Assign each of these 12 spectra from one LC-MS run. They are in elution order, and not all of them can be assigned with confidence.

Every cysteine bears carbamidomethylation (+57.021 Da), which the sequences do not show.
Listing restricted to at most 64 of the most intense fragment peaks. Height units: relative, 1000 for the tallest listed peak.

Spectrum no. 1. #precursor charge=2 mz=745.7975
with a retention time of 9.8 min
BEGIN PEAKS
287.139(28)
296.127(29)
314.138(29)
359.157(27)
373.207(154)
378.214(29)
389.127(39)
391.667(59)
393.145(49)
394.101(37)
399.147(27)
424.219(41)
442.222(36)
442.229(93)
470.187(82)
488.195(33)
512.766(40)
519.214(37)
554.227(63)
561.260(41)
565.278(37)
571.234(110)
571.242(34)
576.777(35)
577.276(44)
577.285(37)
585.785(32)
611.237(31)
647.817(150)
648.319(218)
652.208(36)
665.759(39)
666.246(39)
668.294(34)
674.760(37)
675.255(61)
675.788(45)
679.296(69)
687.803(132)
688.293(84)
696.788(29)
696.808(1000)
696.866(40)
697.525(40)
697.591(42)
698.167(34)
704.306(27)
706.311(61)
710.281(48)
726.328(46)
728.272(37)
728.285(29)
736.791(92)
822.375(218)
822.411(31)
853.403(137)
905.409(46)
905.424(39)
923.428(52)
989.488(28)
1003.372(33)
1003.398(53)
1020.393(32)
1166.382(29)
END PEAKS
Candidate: AAESET(ph)PGKS(ph)PEK (0.98)
Residues the ladder does not order: E3-S4, P7-G8, K9-S10, P11-K13
Annotation:
- 696.808: parent-H3PO4^2
- 822.375: y7
- 373.207: y3
- 853.403: b9-H3PO4
- 571.234: b6-H3PO4
- 442.229: y4-H3PO4
- 736.791: parent-H2O^2
- 470.187: b5-H2O
- 675.255: y11^2 M+1
- 1003.398: y8
- 710.281: y12^2
- 905.409: y8-H3PO4
- 665.759: y11-H2O^2
- 666.246: y11-NH3^2
- 674.760: y11^2
- 394.101: int(S(ph)PE)
- 668.294: y5
- 488.195: b5
- 1020.393: b10-H3PO4
- 359.157: b4

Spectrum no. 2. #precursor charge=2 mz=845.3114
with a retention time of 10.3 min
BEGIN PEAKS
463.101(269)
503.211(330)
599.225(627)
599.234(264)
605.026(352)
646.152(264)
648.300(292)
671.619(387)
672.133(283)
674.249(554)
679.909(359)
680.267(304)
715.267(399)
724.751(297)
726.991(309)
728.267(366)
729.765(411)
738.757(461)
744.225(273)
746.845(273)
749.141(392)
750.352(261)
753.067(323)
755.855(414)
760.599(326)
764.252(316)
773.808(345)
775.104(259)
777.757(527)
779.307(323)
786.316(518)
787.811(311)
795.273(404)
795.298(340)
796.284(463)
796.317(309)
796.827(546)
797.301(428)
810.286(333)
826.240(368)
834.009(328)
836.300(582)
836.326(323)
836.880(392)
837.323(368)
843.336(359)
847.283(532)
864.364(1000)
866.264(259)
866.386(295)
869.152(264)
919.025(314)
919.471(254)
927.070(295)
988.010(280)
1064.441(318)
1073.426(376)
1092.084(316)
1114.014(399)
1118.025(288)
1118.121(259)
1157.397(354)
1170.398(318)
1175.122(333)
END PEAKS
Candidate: VDEDS(ph)AEDTQSNDGK (0.90)
Residues the ladder does not order: V1-S5, A6-E7, D8-T9, S11-K15
Annotation:
- 864.364: y8
- 836.300: parent-H2O^2
- 826.240: b7
- 728.267: b7-H3PO4
- 503.211: y5-NH3
- 1064.441: y10
- 1170.398: b10
- 796.317: parent-H3PO4^2
- 648.300: y6
- 599.234: b6-H3PO4

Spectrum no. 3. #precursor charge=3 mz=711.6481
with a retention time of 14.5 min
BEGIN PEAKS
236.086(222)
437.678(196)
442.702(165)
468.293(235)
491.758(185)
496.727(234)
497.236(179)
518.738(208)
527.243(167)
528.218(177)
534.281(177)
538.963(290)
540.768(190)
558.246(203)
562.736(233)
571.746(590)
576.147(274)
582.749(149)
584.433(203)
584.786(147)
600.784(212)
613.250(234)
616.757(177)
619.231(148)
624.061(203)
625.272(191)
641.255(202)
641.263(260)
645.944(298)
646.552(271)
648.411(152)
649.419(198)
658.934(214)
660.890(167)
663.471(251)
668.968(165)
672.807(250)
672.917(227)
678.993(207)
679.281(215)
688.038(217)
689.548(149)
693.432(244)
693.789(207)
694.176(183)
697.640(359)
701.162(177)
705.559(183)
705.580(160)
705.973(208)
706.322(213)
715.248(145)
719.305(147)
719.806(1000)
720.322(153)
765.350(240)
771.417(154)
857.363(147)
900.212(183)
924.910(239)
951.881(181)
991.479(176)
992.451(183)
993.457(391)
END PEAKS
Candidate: TPSPKEEDEEPES(ph)PPEKK (0.55)
Annotation:
- 571.746: b10^2
- 765.350: y6
- 562.736: b10-H2O^2
- 705.973: parent-NH3^3
- 678.993: parent-H3PO4^3
- 625.272: y10^2
- 616.757: y10-NH3^2
- 442.702: b8^2
- 719.305: b13-H3PO4^2

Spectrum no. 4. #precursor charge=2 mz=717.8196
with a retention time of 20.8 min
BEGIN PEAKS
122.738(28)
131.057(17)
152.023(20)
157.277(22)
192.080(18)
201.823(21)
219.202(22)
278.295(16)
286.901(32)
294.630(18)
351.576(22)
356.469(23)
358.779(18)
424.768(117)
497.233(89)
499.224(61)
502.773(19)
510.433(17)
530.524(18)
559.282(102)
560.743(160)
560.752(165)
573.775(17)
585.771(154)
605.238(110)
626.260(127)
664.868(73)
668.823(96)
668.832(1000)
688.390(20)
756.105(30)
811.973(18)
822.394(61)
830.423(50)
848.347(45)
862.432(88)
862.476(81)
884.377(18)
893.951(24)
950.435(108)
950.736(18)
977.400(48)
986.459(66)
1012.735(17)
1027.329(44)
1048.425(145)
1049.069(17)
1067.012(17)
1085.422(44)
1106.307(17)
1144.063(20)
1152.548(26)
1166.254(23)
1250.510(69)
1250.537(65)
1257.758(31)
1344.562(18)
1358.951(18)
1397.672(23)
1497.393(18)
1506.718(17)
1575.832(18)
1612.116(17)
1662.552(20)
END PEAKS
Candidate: ALMAAEDKY(ph)SQK (0.85)
Residues the ladder does not order: A1-L2, M3-A4, D7-K8, Y9-K12
Annotation:
- 668.832: parent-H3PO4^2
- 1048.425: y8
- 605.238: y4
- 1250.510: y10
- 830.423: b8
- 977.400: y7
- 848.347: y6

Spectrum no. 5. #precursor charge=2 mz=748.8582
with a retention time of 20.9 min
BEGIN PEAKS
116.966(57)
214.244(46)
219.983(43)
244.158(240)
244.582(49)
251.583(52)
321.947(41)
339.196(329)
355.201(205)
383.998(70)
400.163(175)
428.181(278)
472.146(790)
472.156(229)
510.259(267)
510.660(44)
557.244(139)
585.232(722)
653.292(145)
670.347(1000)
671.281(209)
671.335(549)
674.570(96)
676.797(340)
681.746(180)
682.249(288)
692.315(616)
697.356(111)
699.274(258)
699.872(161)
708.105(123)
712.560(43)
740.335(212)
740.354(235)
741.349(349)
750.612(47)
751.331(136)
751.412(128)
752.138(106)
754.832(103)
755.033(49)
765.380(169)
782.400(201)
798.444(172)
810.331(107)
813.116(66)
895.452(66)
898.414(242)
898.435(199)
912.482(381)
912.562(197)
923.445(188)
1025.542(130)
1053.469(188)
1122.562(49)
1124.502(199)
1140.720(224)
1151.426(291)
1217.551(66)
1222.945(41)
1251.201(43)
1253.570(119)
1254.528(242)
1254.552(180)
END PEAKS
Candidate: IY(ph)DLNKPEAEPK (0.99)
Residues the ladder does not order: Y2-D3, P7-E8, P11-K12
Annotation:
- 670.347: y6
- 472.146: b3
- 585.232: b4
- 692.315: y11^2
- 912.482: y8
- 682.249: b5-NH3
- 699.274: b5
- 740.335: parent-NH3^2
- 671.281: a5
- 355.201: y3-H2O
- 1124.502: b9
- 1053.469: b8
- 798.444: y7
- 699.872: parent-H3PO4^2
- 1253.570: b10
- 810.331: b6-NH3
- 895.452: y8-NH3
- 1122.562: y10-H2O

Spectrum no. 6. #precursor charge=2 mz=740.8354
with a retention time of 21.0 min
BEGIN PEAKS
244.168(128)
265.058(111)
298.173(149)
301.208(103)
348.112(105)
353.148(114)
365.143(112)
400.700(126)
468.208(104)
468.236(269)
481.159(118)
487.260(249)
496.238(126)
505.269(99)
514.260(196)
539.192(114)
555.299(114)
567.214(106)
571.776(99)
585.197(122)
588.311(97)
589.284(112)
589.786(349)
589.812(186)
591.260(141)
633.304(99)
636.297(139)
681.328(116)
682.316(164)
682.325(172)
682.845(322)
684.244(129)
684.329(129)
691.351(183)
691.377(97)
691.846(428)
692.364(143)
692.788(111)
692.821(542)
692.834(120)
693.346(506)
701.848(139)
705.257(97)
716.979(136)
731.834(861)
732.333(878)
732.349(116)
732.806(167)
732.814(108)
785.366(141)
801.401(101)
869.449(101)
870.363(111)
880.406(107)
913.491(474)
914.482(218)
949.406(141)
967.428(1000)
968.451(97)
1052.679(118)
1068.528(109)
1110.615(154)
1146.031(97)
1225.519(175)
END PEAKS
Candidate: ESSPIPSPTS(ph)DRK (0.45); or ESSPIPSPT(ph)SDRK (0.35); or ESSPIPS(ph)PTSDRK (0.10)
Too few site-determining ions to place the modification firmly.
Annotation under the best match:
- 967.428: y8
- 732.333: parent-NH3^2
- 731.834: parent-H2O^2
- 691.846: parent-H3PO4^2
- 487.260: y4-H3PO4
- 514.260: b5
- 949.406: y8-H2O
- 496.238: b5-H2O
- 589.284: y10^2
- 870.363: y7
- 869.449: y8-H3PO4
- 588.311: y5-H3PO4

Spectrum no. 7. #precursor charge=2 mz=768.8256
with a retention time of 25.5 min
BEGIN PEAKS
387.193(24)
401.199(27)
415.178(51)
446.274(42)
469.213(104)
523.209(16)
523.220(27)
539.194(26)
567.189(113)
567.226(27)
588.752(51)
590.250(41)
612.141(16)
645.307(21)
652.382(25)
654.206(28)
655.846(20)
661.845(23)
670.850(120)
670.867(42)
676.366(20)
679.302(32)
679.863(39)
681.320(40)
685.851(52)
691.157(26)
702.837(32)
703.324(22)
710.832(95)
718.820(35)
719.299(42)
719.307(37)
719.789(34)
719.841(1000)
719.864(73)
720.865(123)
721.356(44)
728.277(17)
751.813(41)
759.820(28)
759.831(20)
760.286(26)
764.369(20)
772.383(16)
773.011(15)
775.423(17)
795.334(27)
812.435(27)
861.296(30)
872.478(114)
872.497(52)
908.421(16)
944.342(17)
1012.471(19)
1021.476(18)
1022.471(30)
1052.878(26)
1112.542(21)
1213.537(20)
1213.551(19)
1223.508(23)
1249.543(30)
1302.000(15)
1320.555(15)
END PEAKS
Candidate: S(ph)RSSS(ph)PVTELASR (0.65); or S(ph)RSS(ph)SPVTELASR (0.05); or SRSS(ph)S(ph)PVTELASR (0.05); or S(ph)RS(ph)SSPVTELASR (0.05)
Too few site-determining ions to place the modification firmly.
Annotation under the best match:
- 719.841: parent-H3PO4^2
- 872.478: y8
- 567.189: b5-H3PO4
- 446.274: y4
- 861.296: b7
- 1022.471: y9-NH3
- 759.820: parent-H2O^2
- 676.366: y6
- 1213.551: y11
- 1021.476: y9-H2O
- 775.423: y7
- 944.342: b8-H2O

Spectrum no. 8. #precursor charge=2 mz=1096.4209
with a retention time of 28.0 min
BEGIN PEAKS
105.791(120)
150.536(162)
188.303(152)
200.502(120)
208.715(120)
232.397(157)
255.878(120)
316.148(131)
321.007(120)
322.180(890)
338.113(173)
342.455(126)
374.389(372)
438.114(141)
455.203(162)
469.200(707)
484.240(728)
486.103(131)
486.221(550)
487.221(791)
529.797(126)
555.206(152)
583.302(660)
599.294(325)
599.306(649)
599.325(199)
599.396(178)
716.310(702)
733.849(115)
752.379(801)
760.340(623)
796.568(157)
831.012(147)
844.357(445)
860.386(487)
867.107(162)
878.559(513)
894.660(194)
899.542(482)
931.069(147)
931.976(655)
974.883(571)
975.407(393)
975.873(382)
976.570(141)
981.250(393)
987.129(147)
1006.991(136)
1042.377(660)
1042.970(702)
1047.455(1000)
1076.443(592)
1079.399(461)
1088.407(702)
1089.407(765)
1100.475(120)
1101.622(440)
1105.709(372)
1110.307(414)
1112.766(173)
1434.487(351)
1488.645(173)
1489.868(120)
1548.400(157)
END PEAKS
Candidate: EDQLLCTDCY(ph)SNEYSSK (0.45); or EDQLLCTDCYS(ph)NEYSSK (0.30); or EDQLLCT(ph)DCYSNEYSSK (0.05)
Too few site-determining ions to place the modification firmly.
Annotation under the best match:
- 484.240: y4
- 469.200: b4-NH3
- 599.306: b5
- 486.221: b4
- 860.386: b7
- 975.407: b8

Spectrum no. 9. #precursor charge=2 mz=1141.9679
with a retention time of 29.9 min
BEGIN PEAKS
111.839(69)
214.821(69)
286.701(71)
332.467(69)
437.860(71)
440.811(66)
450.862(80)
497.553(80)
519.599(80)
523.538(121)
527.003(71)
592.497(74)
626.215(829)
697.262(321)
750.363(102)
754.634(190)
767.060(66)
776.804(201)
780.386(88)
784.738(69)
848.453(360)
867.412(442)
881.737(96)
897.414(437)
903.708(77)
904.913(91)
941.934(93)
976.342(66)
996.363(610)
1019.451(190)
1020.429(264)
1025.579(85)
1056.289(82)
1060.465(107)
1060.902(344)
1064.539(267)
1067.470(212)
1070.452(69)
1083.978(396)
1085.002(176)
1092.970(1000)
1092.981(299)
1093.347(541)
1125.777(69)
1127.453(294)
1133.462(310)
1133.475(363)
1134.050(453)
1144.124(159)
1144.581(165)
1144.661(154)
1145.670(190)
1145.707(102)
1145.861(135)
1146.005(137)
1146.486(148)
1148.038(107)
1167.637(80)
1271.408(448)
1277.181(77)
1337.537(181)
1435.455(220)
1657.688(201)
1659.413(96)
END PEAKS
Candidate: S(ph)KSQDADS(ph)PGSSGAPENLTFK (0.35); or S(ph)KSQDADSPGSS(ph)GAPENLTFK (0.15); or S(ph)KSQDADSPGS(ph)SGAPENLTFK (0.10)
Too few site-determining ions to place the modification firmly.
Annotation under the best match:
- 626.215: b5
- 848.453: y7
- 697.262: b6
- 1133.462: parent-NH3^2
- 1092.981: parent-H3PO4^2
- 1435.455: b14
- 1657.688: y16
- 780.386: y16-H3PO4^2

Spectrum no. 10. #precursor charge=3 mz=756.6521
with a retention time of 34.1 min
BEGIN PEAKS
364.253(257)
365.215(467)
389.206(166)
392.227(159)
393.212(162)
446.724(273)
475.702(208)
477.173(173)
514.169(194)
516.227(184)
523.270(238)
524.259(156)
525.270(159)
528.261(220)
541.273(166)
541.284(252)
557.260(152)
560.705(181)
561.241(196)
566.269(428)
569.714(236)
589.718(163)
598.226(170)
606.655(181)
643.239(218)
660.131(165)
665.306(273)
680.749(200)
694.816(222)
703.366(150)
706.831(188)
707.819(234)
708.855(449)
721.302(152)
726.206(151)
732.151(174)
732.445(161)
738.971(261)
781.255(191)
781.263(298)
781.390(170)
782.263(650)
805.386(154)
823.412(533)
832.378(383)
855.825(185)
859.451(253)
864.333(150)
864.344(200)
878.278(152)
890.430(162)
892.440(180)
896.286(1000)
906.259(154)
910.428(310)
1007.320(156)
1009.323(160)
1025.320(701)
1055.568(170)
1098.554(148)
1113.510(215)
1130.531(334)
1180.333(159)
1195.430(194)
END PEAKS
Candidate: QPAIMPGQSYGLEDGSCSY(ph)K (0.90)
Residues the ladder does not order: Q1-M5, P6-Q8, G15-C17, S18-K20
Annotation:
- 896.286: y7
- 1025.320: y8
- 823.412: b8
- 1130.531: b11
- 910.428: b9
- 541.284: b5
- 523.270: b5-H2O
- 569.714: y9^2
- 1113.510: b11-NH3
- 1195.430: y10
- 781.255: y6
- 855.825: y15-NH3^2
- 560.705: y9-H2O^2
- 892.440: b9-H2O
- 477.173: y3
- 598.226: y10^2
- 589.718: y10-NH3^2
- 393.212: b4-NH3
- 392.227: b4-H2O
- 524.259: b5-NH3
- 1007.320: y8-H2O
- 805.386: b8-H2O
- 878.278: y7-H2O
- 864.333: y15^2

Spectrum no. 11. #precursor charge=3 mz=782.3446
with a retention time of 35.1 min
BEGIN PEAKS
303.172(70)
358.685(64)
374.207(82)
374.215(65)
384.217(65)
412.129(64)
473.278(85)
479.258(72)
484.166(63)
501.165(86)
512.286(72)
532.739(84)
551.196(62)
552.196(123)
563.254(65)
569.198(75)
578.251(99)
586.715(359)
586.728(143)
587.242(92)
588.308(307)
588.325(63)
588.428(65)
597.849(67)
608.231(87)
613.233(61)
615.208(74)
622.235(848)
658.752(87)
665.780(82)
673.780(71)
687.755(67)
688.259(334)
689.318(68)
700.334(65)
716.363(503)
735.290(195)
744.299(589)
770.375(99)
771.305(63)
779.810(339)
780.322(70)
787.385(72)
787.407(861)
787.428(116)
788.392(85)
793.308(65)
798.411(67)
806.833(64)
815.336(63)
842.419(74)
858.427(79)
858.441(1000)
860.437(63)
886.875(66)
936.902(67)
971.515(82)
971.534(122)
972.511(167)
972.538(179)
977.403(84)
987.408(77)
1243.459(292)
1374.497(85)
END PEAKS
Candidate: ADRDESSPY(ph)AAMLAAQDVAQR (0.95)
Residues the ladder does not order: A1-E5, S6-Y9, Q20-R21
Annotation:
- 858.441: y8
- 787.407: y7
- 622.235: b11^2
- 744.299: b13^2
- 716.363: y6
- 586.715: b10^2
- 779.810: b14^2
- 588.308: y5
- 1243.459: b11
- 735.290: b13-H2O^2
- 971.534: y9
- 770.375: y7-NH3
- 587.242: b5
- 473.278: y4
- 1374.497: b12
- 977.403: b18-H2O^2
- 303.172: y2
- 687.755: b12^2
- 374.215: y3
- 358.685: y6^2
- 806.833: b15-NH3^2
- 412.129: int(PY(ph)A)
- 815.336: b15^2
- 771.305: b14-NH3^2
- 551.196: b9^2
- 613.233: b11-H2O^2

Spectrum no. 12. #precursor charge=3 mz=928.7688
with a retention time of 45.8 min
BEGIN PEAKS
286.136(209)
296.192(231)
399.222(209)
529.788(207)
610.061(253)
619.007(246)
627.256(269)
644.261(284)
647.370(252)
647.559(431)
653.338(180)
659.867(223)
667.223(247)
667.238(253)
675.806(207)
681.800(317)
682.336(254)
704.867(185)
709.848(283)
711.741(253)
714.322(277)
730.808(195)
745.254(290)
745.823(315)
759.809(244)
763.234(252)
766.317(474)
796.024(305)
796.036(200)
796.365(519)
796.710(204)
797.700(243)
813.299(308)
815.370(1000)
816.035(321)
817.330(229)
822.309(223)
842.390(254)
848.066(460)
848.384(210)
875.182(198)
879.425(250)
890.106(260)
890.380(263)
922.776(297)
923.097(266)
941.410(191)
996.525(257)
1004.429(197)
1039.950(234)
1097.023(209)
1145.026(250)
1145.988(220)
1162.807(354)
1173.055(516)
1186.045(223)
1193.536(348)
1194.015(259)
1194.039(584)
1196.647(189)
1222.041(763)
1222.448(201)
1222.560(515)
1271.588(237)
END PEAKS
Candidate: ELVGPPLAETVFT(ph)PKTS(ph)PENVQDR (0.65); or ELVGPPLAETVFT(ph)PKT(ph)SPENVQDR (0.15); or ELVGPPLAETVFTPKT(ph)S(ph)PENVQDR (0.10)
Too few site-determining ions to place the modification firmly.
Annotation under the best match:
- 1222.041: y21^2
- 1194.039: y20^2 M+1
- 1173.055: y21-H3PO4^2
- 766.317: y12^2
- 848.066: y22^3
- 1193.536: y20^2
- 922.776: parent-H2O^3
- 923.097: parent-NH3^3
- 1145.026: y19^2
- 1271.588: y22^2
- 1039.950: y17^2
- 399.222: b4
- 675.806: y11^2
- 1004.429: y16^2

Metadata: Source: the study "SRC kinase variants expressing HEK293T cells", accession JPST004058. The sample is from Homo sapiens. Conditions of this sample: strain: HEK293T; material: cell lysate; extract: TiO2 phosphopeptide enrichment. The digestion used trypsin.